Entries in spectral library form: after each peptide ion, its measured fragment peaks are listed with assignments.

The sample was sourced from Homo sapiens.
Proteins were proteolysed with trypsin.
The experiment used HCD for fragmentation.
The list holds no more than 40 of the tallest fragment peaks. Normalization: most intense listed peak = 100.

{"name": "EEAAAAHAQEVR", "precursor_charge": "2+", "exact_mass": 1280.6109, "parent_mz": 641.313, "ms2": [
  {"mz": 110.071, "intensity": 13, "ion": "immonium H"},
  {"mz": 143.081, "intensity": 8, "ion": "int(AA)"},
  {"mz": 175.119, "intensity": 28, "ion": "y1"},
  {"mz": 201.087, "intensity": 9, "ion": "int(EA)"},
  {"mz": 209.103, "intensity": 10, "ion": "int(AH)"},
  {"mz": 213.087, "intensity": 9},
  {"mz": 214.119, "intensity": 11, "ion": "int(AAA)"},
  {"mz": 231.098, "intensity": 45, "ion": "a2"},
  {"mz": 241.082, "intensity": 26, "ion": "b2-H2O"},
  {"mz": 257.160, "intensity": 8, "ion": "y2-NH3"},
  {"mz": 259.092, "intensity": 49, "ion": "b2"},
  {"mz": 272.124, "intensity": 8, "ion": "int(EAA)"},
  {"mz": 274.187, "intensity": 51, "ion": "y2"},
  {"mz": 280.141, "intensity": 8, "ion": "int(AAH)"},
  {"mz": 284.124, "intensity": 16},
  {"mz": 312.119, "intensity": 60, "ion": "b3-H2O"},
  {"mz": 330.130, "intensity": 44, "ion": "b3"},
  {"mz": 355.161, "intensity": 10},
  {"mz": 370.196, "intensity": 47, "ion": "y6 2+"},
  {"mz": 383.156, "intensity": 33, "ion": "b4-H2O"},
  {"mz": 401.167, "intensity": 20, "ion": "b4"},
  {"mz": 403.230, "intensity": 11, "ion": "y3"},
  {"mz": 405.714, "intensity": 17, "ion": "y7 2+"},
  {"mz": 427.181, "intensity": 8},
  {"mz": 441.233, "intensity": 26, "ion": "y8 2+"},
  {"mz": 454.193, "intensity": 14, "ion": "b5-H2O"},
  {"mz": 472.204, "intensity": 10, "ion": "b5"},
  {"mz": 476.751, "intensity": 23, "ion": "y9 2+"},
  {"mz": 512.270, "intensity": 23, "ion": "y10 2+"},
  {"mz": 531.288, "intensity": 28, "ion": "y4"},
  {"mz": 543.286, "intensity": 10},
  {"mz": 576.790, "intensity": 8, "ion": "y11 2+"},
  {"mz": 602.325, "intensity": 82, "ion": "y5"},
  {"mz": 632.307, "intensity": 17, "ion": "precursor-H2O 2+"},
  {"mz": 739.384, "intensity": 100, "ion": "y6"},
  {"mz": 810.422, "intensity": 90, "ion": "y7"},
  {"mz": 880.361, "intensity": 8},
  {"mz": 881.458, "intensity": 80, "ion": "y8"},
  {"mz": 952.495, "intensity": 48, "ion": "y9"},
  {"mz": 1023.533, "intensity": 48, "ion": "y10"}
]}
Match confidence: 0.99

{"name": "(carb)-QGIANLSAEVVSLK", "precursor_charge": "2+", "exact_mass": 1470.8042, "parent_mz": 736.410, "ms2": [
  {"mz": 120.081, "intensity": 22},
  {"mz": 129.103, "intensity": 15, "ion": "y1-H2O"},
  {"mz": 133.043, "intensity": 11},
  {"mz": 136.076, "intensity": 17},
  {"mz": 144.077, "intensity": 21, "ion": "a1"},
  {"mz": 147.113, "intensity": 21, "ion": "y1"},
  {"mz": 159.092, "intensity": 29},
  {"mz": 172.072, "intensity": 73, "ion": "b1"},
  {"mz": 187.144, "intensity": 15},
  {"mz": 201.124, "intensity": 11, "ion": "int(LS)"},
  {"mz": 213.086, "intensity": 13},
  {"mz": 229.093, "intensity": 100, "ion": "b2"},
  {"mz": 239.114, "intensity": 16},
  {"mz": 297.155, "intensity": 39},
  {"mz": 299.172, "intensity": 11, "ion": "int(IAN)"},
  {"mz": 314.181, "intensity": 44, "ion": "a3"},
  {"mz": 325.150, "intensity": 23, "ion": "b3-NH3"},
  {"mz": 338.182, "intensity": 24},
  {"mz": 342.176, "intensity": 45, "ion": "b3"},
  {"mz": 347.229, "intensity": 27, "ion": "y3"},
  {"mz": 396.187, "intensity": 10, "ion": "b4-NH3"},
  {"mz": 413.215, "intensity": 20, "ion": "b4"},
  {"mz": 446.295, "intensity": 12, "ion": "y4"},
  {"mz": 551.959, "intensity": 10},
  {"mz": 587.347, "intensity": 11},
  {"mz": 623.314, "intensity": 16, "ion": "b6-NH3"},
  {"mz": 640.341, "intensity": 22, "ion": "b6"},
  {"mz": 674.408, "intensity": 10, "ion": "y6"},
  {"mz": 705.901, "intensity": 13},
  {"mz": 745.441, "intensity": 15, "ion": "y7"},
  {"mz": 773.424, "intensity": 13},
  {"mz": 827.424, "intensity": 24},
  {"mz": 832.478, "intensity": 80, "ion": "y8"},
  {"mz": 933.473, "intensity": 14},
  {"mz": 945.557, "intensity": 22, "ion": "y9"},
  {"mz": 1059.600, "intensity": 44, "ion": "y10"},
  {"mz": 1113.617, "intensity": 12, "ion": "y11-NH3"},
  {"mz": 1130.638, "intensity": 80, "ion": "y11"},
  {"mz": 1132.623, "intensity": 11},
  {"mz": 1300.744, "intensity": 34, "ion": "y13"}
]}
Match confidence: 0.99

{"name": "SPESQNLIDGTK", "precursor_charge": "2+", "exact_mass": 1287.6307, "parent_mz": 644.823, "ms2": [
  {"mz": 102.055, "intensity": 32, "ion": "immonium E"},
  {"mz": 129.102, "intensity": 30, "ion": "y1-H2O"},
  {"mz": 147.113, "intensity": 27, "ion": "y1"},
  {"mz": 157.097, "intensity": 74, "ion": "a2"},
  {"mz": 173.128, "intensity": 18},
  {"mz": 185.092, "intensity": 78, "ion": "b2"},
  {"mz": 199.108, "intensity": 11, "ion": "int(PE-CO)"},
  {"mz": 201.123, "intensity": 33, "ion": "int(ID-CO)"},
  {"mz": 227.103, "intensity": 23, "ion": "int(PE)"},
  {"mz": 229.118, "intensity": 27, "ion": "int(ID)"},
  {"mz": 296.124, "intensity": 24, "ion": "b3-H2O"},
  {"mz": 305.182, "intensity": 55, "ion": "y3"},
  {"mz": 314.134, "intensity": 48, "ion": "b3"},
  {"mz": 401.168, "intensity": 17, "ion": "b4"},
  {"mz": 420.209, "intensity": 50, "ion": "y4"},
  {"mz": 472.288, "intensity": 26},
  {"mz": 530.288, "intensity": 14},
  {"mz": 533.294, "intensity": 35, "ion": "y5"},
  {"mz": 586.334, "intensity": 13},
  {"mz": 592.303, "intensity": 16, "ion": "y11-H2O 2+"},
  {"mz": 592.798, "intensity": 13, "ion": "y11-NH3 2+"},
  {"mz": 601.307, "intensity": 100, "ion": "y11 2+"},
  {"mz": 602.301, "intensity": 16},
  {"mz": 612.342, "intensity": 23},
  {"mz": 627.308, "intensity": 16},
  {"mz": 635.322, "intensity": 21},
  {"mz": 635.821, "intensity": 44, "ion": "precursor-H2O 2+"},
  {"mz": 687.379, "intensity": 31},
  {"mz": 758.417, "intensity": 27},
  {"mz": 760.421, "intensity": 38, "ion": "y7"},
  {"mz": 816.408, "intensity": 15},
  {"mz": 871.448, "intensity": 12, "ion": "y8-NH3"},
  {"mz": 887.455, "intensity": 22},
  {"mz": 888.472, "intensity": 28, "ion": "y8"},
  {"mz": 975.510, "intensity": 84, "ion": "y9"},
  {"mz": 1059.541, "intensity": 13},
  {"mz": 1086.539, "intensity": 12, "ion": "y10-H2O"},
  {"mz": 1089.517, "intensity": 19},
  {"mz": 1104.551, "intensity": 54, "ion": "y10"},
  {"mz": 1176.546, "intensity": 11}
]}
Match confidence: 0.99